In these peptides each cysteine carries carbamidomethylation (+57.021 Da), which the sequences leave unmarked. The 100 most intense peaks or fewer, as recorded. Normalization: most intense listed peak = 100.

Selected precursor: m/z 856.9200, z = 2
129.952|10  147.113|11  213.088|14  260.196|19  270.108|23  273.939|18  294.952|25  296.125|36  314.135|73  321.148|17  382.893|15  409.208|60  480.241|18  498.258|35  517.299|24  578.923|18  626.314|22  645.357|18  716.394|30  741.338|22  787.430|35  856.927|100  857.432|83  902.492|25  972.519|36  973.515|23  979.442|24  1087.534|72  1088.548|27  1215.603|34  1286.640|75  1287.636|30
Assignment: PDTLAQDANAAQQELK (good)
Formula: C71H117N21O28; Calculated mass: 1711.8377 Da; Precursor error: -7.1 ppm; Bonds covered: 12 of 15; Residues whose order the peaks leave open: P1-D2, A8-N9, Q13-E14
Fragment ions: 147.113 is y1, 213.088 is b2, 260.196 is y2, 296.125 is b3-H2O, 314.135 is b3, 409.208 is b4-H2O, 480.241 is b5-H2O, 498.258 is b5, 517.299 is y4, 626.314 is b6, 645.357 is y5, 716.394 is y6, 741.338 is b7, 787.430 is y7, 856.927 is p^2, 857.432 is p^2 13C, 972.519 is y9, 973.515 is y9 13C, 979.442 is b10-H2O, 1087.534 is y10, 1215.603 is y11, 1286.640 is y12, 1287.636 is y12 13C

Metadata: The sample was taken from Homo sapiens. Precursor fragmentation: HCD.